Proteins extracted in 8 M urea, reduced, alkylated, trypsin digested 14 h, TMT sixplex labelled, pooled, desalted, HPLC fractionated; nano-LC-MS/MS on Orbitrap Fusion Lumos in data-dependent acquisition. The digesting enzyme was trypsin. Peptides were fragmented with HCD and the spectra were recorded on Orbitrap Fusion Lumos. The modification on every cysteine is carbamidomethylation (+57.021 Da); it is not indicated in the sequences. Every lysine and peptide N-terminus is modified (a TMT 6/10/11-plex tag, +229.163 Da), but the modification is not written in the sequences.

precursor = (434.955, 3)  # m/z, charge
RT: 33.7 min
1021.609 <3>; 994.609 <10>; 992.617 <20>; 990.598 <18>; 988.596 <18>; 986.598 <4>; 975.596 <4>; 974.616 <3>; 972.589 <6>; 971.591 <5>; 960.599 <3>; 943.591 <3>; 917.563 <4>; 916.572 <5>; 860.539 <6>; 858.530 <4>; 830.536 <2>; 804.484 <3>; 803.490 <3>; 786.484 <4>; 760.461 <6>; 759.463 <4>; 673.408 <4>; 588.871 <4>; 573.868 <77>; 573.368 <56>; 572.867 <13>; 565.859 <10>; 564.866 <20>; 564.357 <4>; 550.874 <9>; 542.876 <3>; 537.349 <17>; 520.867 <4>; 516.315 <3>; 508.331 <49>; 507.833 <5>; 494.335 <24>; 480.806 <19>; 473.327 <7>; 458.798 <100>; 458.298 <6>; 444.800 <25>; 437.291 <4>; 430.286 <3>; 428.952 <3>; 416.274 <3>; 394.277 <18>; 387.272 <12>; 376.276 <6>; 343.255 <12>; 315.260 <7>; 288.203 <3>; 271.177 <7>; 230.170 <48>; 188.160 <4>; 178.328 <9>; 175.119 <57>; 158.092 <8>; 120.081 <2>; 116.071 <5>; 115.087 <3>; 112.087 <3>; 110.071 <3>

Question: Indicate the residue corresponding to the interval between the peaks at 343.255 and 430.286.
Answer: Subtraction gives 87.031, which matches the residue mass of serine (S) (87.032).

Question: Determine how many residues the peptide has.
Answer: Number of residues: 7.

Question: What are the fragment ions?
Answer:
m/z 112.087: immonium R-NH3
m/z 158.092: y1-NH3
m/z 175.119: y1
m/z 230.170: tag ion
m/z 271.177: y2-NH3
m/z 288.203: y2
m/z 315.260: a1
m/z 343.255: b1
m/z 387.272: y3
m/z 394.277: b3^2+
m/z 428.952: prec-H2O^3+
m/z 430.286: b2
m/z 437.291: y5^2+
m/z 458.798: b4^2+
m/z 480.806: y6^2+
m/z 508.331: b5^2+
m/z 516.315: y4
m/z 673.408: int. SKEV
m/z 960.599: y6

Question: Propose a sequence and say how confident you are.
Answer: ISKEVIR
Confidence in the match: almost certain, 99%
Next best: -

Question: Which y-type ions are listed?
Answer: y1, y2, y3, y4, y5 and y6.

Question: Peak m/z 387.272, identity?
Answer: The signal at m/z 387.272 corresponds to y3, namely the last 3 residues (VIR), charge 1+.

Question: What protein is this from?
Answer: Enoyl-CoA delta isomerase 2 (ECI2, O75521), residues 347 to 353.

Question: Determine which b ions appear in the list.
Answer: b1, b2, b3, b4 and b5.